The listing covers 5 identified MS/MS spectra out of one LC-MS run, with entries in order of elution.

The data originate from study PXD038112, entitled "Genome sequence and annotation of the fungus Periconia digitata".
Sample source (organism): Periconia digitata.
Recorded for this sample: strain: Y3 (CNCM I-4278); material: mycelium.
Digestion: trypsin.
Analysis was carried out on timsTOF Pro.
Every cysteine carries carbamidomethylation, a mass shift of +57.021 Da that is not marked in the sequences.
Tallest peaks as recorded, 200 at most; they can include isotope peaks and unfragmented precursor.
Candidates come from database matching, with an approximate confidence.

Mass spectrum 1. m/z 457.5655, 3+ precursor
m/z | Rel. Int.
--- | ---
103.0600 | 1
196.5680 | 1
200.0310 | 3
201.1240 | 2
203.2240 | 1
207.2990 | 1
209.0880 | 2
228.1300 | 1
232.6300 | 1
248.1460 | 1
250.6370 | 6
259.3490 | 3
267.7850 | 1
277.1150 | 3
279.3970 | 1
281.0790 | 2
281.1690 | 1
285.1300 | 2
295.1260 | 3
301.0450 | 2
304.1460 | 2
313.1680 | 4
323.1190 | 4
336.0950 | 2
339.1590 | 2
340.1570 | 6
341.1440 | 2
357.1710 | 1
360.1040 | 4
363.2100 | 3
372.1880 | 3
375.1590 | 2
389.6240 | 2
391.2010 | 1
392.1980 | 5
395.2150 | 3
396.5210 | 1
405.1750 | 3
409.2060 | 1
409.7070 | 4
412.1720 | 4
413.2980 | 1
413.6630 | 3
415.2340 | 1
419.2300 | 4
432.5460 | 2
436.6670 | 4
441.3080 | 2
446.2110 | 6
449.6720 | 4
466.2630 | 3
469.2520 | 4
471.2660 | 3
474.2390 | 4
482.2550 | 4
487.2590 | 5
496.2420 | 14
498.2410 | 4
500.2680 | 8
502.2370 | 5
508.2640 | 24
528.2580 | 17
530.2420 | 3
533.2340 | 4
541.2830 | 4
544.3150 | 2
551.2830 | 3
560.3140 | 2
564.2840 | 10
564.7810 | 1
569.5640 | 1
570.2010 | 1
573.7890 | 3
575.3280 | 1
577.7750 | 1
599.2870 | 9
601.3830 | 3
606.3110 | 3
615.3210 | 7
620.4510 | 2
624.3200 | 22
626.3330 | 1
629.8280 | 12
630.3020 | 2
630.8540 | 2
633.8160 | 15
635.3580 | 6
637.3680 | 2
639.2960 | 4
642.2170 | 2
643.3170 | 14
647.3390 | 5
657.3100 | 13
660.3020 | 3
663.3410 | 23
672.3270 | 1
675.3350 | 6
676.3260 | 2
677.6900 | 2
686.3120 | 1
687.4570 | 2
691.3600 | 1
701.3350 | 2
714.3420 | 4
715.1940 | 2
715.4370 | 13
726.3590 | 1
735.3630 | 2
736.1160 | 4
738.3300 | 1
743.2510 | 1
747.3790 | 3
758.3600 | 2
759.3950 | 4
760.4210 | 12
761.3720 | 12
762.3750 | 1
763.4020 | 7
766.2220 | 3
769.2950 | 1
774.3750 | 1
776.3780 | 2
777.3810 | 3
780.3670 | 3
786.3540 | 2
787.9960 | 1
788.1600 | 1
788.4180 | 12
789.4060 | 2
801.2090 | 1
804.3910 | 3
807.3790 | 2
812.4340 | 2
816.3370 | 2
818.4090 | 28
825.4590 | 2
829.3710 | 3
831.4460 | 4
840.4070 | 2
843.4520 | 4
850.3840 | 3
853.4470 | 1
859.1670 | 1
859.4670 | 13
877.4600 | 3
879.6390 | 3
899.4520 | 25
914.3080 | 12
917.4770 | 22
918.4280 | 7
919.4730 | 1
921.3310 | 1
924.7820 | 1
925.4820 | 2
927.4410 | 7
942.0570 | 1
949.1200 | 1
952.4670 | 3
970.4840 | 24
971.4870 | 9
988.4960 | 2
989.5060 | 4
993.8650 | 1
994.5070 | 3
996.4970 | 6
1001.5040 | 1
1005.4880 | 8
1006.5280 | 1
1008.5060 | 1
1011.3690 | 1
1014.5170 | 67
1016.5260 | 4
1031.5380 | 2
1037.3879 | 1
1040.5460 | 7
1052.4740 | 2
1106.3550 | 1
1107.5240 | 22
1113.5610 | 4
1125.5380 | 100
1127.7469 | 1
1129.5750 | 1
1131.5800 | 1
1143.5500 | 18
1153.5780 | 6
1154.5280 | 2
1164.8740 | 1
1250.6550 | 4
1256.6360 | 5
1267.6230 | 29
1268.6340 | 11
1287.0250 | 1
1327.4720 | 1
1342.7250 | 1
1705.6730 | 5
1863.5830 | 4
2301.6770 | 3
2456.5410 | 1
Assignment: NIEPVGHHFLAH
Chance of being right: 99%
Could also be: nothing close
Mods: none; Elemental formula: C63H91N19O16; Theoretical neutral mass: 1369.6891 Da; Mass error: -10.5 ppm; Organism: Periconia digitata; Neutral mass: 1369.675 Da
Identified fragments: {"1125.5380": "y10-H2O", "1014.5170": "y9", "818.4090": "y7", "917.4770": "y8", "624.3200": "y5", "1143.5500": "y10", "761.3720": "y6", "564.2840": "b10-NH3++", "340.1570": "b3-NH3", "675.3350": "int. PVGHHF", "487.2590": "y4", "1256.6360": "y11", "409.7070": "y7++", "469.2520": "y4-H2O", "747.3790": "b7", "339.1590": "b3-H2O", "357.1710": "b3", "762.3750": "y6 M+1", "228.1300": "b2", "564.7810": "b10-NH3++ M+1"}

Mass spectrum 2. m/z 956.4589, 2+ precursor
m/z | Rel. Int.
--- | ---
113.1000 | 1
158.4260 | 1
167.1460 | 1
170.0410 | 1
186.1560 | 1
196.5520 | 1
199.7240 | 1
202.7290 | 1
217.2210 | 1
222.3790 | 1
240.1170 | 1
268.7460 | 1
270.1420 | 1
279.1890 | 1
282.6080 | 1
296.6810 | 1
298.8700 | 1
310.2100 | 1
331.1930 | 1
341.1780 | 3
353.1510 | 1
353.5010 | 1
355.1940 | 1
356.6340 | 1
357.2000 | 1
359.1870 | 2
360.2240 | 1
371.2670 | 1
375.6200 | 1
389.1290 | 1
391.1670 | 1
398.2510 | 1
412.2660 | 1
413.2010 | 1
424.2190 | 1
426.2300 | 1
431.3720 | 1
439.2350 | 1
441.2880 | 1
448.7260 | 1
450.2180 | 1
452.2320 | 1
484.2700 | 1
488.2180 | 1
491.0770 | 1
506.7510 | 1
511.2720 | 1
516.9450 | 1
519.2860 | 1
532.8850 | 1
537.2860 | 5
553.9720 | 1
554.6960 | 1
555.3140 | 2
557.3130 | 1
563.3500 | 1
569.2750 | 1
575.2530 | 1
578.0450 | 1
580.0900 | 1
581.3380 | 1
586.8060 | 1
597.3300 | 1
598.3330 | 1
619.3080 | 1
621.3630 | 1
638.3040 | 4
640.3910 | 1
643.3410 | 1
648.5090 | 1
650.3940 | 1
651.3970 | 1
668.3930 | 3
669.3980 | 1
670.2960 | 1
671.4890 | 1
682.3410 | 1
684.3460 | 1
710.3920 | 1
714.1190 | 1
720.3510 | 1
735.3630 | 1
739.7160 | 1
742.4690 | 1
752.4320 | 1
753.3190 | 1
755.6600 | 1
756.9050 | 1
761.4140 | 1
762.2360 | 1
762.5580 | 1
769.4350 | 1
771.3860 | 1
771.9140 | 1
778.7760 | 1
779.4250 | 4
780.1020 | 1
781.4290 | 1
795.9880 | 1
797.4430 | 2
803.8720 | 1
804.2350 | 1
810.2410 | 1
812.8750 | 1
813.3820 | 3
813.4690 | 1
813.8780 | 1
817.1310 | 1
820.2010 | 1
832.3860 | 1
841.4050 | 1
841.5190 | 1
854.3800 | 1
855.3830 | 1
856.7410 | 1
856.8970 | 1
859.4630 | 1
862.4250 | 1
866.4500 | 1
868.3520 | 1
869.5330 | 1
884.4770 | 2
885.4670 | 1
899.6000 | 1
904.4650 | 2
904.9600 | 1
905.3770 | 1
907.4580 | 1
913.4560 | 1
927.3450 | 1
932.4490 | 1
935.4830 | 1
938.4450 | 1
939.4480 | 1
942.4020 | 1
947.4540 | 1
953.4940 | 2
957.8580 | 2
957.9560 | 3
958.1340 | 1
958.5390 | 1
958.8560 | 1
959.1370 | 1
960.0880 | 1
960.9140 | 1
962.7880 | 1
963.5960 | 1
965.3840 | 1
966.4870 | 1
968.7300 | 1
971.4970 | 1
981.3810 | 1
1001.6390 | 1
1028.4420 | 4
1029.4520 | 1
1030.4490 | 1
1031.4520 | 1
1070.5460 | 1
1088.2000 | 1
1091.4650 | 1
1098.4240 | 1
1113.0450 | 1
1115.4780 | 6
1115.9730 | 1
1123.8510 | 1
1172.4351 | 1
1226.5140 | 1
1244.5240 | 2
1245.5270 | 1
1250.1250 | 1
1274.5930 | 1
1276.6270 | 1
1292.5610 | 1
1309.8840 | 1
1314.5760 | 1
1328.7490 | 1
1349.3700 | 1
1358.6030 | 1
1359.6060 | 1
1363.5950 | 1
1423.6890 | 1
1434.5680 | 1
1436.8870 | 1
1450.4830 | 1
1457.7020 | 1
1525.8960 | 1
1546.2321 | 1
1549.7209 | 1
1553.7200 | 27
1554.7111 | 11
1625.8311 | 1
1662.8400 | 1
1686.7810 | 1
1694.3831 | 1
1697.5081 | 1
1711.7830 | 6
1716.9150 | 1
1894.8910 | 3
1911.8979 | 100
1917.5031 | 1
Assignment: SISAPVLESSSTDTSSTSR
Chance of being right: 90%
Could also be: nothing close
Mods: none; Elemental formula: C76H130N22O35; Theoretical neutral mass: 1910.9069 Da; Mass error: -1.9 ppm; Organism: Periconia digitata; Neutral mass: 1910.903 Da
Identified fragments: {"1911.8979": "parent", "1553.7200": "y15", "1554.7111": "y15 M+1", "1115.4780": "y11", "1711.7830": "y17", "1028.4420": "y10", "638.3040": "y6", "779.4250": "b8-H2O", "668.3930": "b7", "341.1780": "b4-H2O", "1244.5240": "y12", "359.1870": "b4", "797.4430": "b8", "953.4940": "b10-H2O", "884.4770": "b9", "555.3140": "b6", "1245.5270": "y12 M+1", "753.3190": "y7", "650.3940": "b7-H2O", "854.3800": "y8", "355.1940": "int. SAPV", "670.2960": "y13-H2O++", "651.3970": "b7-H2O M+1", "1226.5140": "y12-H2O", "803.8720": "y16-H2O++", "1029.4520": "y10 M+1", "1031.4520": "y10 M+3", "1030.4490": "y10 M+2", "947.4540": "parent-H2O++", "1274.5930": "b13", "812.8750": "y16++", "331.1930": "a4", "855.3830": "y8 M+1", "971.4970": "b10", "1549.7209": "b16", "866.4500": "b9-H2O", "310.2100": "int. PVL", "669.3980": "b7 M+1", "270.1420": "b3-H2O"}

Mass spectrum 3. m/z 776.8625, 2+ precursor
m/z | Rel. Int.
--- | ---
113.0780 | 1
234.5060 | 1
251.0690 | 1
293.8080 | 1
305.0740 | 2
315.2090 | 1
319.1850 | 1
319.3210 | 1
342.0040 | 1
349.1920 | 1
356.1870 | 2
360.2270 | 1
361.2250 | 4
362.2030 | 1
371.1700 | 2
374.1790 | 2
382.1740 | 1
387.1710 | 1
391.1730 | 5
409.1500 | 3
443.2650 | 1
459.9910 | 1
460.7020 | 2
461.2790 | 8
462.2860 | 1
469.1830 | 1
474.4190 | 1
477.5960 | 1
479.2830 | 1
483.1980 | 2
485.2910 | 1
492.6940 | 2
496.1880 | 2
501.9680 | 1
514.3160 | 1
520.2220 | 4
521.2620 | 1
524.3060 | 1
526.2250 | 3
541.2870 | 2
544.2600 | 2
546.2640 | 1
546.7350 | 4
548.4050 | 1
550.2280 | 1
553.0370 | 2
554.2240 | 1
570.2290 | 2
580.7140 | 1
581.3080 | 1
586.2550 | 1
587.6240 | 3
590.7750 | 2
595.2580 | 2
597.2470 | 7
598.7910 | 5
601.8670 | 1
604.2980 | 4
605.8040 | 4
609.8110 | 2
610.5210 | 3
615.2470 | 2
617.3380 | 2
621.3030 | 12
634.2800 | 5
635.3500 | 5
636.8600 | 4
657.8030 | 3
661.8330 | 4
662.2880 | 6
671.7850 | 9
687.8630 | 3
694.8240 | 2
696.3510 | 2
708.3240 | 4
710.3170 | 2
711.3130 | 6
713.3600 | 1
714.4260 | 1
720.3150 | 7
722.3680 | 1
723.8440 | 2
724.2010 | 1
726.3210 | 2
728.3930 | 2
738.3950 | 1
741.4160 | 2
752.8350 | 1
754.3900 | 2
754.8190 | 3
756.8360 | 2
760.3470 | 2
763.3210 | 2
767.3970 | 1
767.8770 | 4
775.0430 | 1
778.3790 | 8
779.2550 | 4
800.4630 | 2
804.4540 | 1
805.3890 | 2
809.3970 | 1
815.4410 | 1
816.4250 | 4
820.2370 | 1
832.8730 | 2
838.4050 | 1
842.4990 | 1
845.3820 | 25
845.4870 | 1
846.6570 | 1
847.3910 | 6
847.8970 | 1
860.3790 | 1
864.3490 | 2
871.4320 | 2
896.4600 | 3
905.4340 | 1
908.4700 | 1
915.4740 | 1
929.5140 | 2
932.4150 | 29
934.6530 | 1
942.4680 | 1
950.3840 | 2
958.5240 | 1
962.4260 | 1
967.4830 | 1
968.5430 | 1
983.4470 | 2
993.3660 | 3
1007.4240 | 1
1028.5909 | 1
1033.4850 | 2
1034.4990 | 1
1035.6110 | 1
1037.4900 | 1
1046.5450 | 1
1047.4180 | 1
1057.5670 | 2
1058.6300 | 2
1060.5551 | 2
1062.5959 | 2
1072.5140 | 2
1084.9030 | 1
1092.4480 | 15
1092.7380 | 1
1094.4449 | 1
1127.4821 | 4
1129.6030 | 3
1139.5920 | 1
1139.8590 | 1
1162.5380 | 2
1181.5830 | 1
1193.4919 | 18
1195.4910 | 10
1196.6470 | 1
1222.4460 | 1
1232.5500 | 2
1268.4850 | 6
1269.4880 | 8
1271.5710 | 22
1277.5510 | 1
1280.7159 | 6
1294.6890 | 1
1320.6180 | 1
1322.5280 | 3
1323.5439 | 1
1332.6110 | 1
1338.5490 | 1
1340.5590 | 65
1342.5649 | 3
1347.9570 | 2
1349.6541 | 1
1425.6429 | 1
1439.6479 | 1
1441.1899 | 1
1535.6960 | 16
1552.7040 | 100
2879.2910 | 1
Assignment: IVFTCSPIDEDEK
Chance of being right: 99%
Could also be: nothing close
Mods: only the fixed ones; Elemental formula: C67H105N15O25S; Theoretical neutral mass: 1551.7127 Da; Mass error: -1.4 ppm; Organism: Periconia digitata; Neutral mass: 1551.710 Da
Identified fragments: {"1552.7040": "parent", "1340.5590": "y11", "932.4150": "y8", "845.3820": "y7", "1193.4919": "y10", "1092.4480": "y9", "621.3030": "b5", "461.2790": "b4", "597.2470": "y10++", "720.3150": "y12++", "711.3130": "y12-H2O++", "391.1730": "y3", "546.7350": "y9++", "708.3240": "b6", "520.2220": "y4", "409.1500": "int. FTC", "1322.5280": "y11-H2O", "1033.4850": "b9", "805.3890": "b7", "1162.5380": "b10", "1439.6479": "y12", "360.2270": "b3", "443.2650": "b4-H2O", "1277.5510": "b11", "462.2860": "b4 M+1"}

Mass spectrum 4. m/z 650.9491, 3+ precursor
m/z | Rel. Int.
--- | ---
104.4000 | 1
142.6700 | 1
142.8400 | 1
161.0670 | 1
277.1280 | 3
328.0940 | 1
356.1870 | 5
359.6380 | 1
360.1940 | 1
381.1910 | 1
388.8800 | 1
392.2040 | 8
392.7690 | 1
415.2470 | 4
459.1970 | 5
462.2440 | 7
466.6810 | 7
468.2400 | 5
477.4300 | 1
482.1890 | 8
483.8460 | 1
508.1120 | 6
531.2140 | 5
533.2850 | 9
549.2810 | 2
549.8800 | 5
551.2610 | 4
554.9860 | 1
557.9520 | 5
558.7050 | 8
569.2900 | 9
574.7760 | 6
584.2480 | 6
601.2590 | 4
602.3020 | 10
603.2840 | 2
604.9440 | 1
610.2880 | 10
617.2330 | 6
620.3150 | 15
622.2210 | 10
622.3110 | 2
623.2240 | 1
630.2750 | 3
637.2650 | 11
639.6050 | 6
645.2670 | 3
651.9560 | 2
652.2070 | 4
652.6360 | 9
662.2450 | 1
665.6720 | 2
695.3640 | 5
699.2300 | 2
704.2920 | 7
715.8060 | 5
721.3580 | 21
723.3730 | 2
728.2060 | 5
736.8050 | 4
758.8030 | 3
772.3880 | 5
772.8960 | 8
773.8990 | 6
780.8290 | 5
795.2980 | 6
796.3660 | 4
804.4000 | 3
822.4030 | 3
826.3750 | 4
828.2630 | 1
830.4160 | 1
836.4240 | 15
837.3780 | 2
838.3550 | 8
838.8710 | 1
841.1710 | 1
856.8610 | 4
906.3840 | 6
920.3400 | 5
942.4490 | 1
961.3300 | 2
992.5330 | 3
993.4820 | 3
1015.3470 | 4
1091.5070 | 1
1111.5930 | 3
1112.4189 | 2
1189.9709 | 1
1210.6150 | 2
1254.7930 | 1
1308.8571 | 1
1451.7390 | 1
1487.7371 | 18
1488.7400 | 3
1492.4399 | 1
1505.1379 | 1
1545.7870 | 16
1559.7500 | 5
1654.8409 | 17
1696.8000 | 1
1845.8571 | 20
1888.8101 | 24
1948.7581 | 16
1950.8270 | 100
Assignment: NYIASEDLGITTSAGMVR and an iron(III) ion in place of three protons (+52.911 Da), position not fixed by the fragments
Chance of being right: 90%
Could also be: nothing close
Organism: Periconia digitata; Neutral mass: 1949.825 Da
Identified fragments: {"1950.8270": "parent", "721.3580": "y7", "620.3150": "y6", "637.2650": "y12++", "602.3020": "y6-H2O", "533.2850": "y5", "462.2440": "y4", "780.8290": "y15++", "736.8050": "y14-NH3++", "645.2670": "parent-NH3+++", "822.4030": "y8", "992.5330": "y10", "804.4000": "y8-H2O", "1112.4189": "b10-NH3", "603.2840": "y6-NH3", "837.3780": "y16++"}

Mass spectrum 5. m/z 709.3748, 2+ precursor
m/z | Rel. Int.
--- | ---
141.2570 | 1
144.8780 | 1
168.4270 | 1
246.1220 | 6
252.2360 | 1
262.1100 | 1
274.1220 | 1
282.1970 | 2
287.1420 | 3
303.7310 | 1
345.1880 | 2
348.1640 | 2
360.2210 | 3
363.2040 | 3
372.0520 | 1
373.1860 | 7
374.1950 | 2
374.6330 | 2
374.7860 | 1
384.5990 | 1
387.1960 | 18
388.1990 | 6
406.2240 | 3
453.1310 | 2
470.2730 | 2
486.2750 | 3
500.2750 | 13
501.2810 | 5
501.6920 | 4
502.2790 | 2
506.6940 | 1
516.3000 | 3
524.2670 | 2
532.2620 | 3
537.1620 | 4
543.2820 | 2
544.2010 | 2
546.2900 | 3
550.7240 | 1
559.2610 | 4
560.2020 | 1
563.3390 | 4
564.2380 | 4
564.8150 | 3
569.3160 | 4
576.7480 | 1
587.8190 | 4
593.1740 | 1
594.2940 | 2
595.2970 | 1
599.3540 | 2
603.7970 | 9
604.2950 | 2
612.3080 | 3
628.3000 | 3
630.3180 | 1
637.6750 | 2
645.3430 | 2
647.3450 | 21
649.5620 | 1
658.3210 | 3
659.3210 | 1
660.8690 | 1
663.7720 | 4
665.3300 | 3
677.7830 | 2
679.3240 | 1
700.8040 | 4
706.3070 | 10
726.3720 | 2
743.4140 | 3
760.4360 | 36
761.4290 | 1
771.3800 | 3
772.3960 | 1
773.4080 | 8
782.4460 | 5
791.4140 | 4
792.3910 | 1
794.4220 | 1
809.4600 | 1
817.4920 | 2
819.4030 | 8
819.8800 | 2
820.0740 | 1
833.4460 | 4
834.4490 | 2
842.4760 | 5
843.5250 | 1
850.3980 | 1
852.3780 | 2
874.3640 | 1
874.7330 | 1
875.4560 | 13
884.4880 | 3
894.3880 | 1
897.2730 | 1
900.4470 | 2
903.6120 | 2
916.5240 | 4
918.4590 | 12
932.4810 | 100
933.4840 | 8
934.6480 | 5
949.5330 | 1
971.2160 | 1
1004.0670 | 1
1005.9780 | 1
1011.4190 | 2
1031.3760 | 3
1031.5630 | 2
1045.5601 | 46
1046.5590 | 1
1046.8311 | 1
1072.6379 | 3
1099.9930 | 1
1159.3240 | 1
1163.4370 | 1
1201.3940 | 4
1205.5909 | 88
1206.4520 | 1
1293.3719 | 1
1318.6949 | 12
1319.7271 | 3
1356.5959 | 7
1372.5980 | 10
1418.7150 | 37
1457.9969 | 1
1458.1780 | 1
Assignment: VLCLGDLFIPDR
Chance of being right: 99%
Could also be: nothing close
Mods: only the fixed ones; Elemental formula: C64H104N16O18S; Theoretical neutral mass: 1416.7435 Da; Mass error: -6.0 ppm; Organism: Periconia digitata; Neutral mass: 1416.735 Da
Identified fragments: {"932.4810": "y8", "1205.5909": "y10", "1045.5601": "y9", "760.4360": "y6", "647.3450": "y5", "387.1960": "y3", "500.2750": "y4", "875.4560": "y7", "918.4590": "b8", "1318.6949": "y11", "933.4840": "y8 M+1", "373.1860": "b3", "388.1990": "y3 M+1", "501.2810": "y4 M+1", "486.2750": "b4", "658.3210": "b6", "743.4140": "y6-NH3", "594.2940": "y10-H2O++", "900.4470": "b8-H2O", "543.2820": "b5", "345.1880": "a3", "1031.5630": "b9", "274.1220": "int. LC", "1046.5590": "y9 M+1", "659.3210": "b6 M+1", "630.3180": "y5-NH3"}